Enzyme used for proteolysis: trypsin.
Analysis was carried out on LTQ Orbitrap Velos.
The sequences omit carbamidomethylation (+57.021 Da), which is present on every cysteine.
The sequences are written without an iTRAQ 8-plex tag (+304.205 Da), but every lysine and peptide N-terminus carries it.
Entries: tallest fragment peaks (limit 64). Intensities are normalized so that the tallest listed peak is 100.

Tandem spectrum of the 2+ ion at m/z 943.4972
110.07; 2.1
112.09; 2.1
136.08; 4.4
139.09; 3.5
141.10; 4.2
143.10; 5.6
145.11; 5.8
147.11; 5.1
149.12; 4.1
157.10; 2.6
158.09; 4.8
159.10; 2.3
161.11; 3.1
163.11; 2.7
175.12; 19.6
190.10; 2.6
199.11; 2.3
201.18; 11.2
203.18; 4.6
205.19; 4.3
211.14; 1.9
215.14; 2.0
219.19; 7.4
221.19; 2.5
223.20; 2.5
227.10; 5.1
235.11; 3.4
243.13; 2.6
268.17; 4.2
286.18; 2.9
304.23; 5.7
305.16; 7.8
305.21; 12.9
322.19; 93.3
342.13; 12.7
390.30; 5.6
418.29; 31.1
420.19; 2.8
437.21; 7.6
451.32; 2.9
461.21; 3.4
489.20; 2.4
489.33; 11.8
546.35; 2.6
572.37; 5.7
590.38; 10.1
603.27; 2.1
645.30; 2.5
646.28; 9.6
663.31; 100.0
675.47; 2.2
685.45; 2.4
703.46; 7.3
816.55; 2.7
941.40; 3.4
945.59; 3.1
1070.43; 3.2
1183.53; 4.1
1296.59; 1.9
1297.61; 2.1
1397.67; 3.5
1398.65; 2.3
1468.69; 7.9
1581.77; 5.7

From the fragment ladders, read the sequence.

The precursor ion (m/z 943.4972, charge 2+) has a neutral mass of 1884.980 Da.

y series, reading in from the C-terminus, initial value water plus a proton (19.018):
y1 175.12: +156.10 = R
y2 322.19: +147.07 = F
y3 437.21: +115.02 = D
y5 663.31: +226.10 = possibly E + P
y7 941.40: +278.09 = possibly D + Y, or F + M, or M + M(+15.99)
y8 1070.43: +129.03 = E
y9 1183.53: +113.10 = L/I
y11 1397.67: +214.14 = possibly L/I + T
y12 1468.69: +71.02 = A
MH+ exceeds the last y ion by 417.30, corresponding to L/I with the terminal +304.21

b series, read from the N-terminus, starting from a proton (1.007):
b1 418.29: +417.28 = L/I with the terminal +304.21
b2 489.33: +71.04 = A
b3 590.38: +101.05 = T
b4 703.46: +113.08 = L/I
b5 816.55: +113.09 = L/I
b6 945.59: +129.04 = E

Combined: LATLLE[278.09 Da][226.10 Da]DFR. These steps give only the mass of each gap. I and L are not distinguished.

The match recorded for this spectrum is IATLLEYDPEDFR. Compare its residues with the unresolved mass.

YD accounts for the 278.09 gap (calc. 278.090).
PE accounts for the 226.10 gap (calc. 226.095).
Peptide mass: 1884.978 Da (calculated).

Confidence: 99%
Matched peaks:
y(1) +R	175.12
y(2) +F	322.19
y(3) +D	437.21
y(5) +PE	663.31
y(7) +YD	941.40
y(8) +E	1070.43
y(9) +L	1183.53
y(10) +L	1296.59
y(11) +T	1397.67
y(12) +A	1468.69
b(1) +I	418.29
b(2) +A	489.33
b(3) +T	590.38
b(4) +L	703.46
b(5) +L	816.55
b(6) +E	945.59
y(1)-NH3	158.09
y(2)-NH3	305.16
y(3)-NH3	420.19
y(5)-H2O	645.30
y(5)-NH3	646.28
b(3)-H2O	572.37
b(4)-H2O	685.45
a(1)	390.30
a(4)	675.47
int(PE-CO)	199.11
int(TL)	215.14
int(PE)	227.10
int(LE)	243.13
int(ATL-H2O)	268.17
int(ATL)	286.18
int(DPE)	342.13
int(PEDF)	489.20
imm. R-NH3	112.09
imm. Y	136.08
whole tag	305.21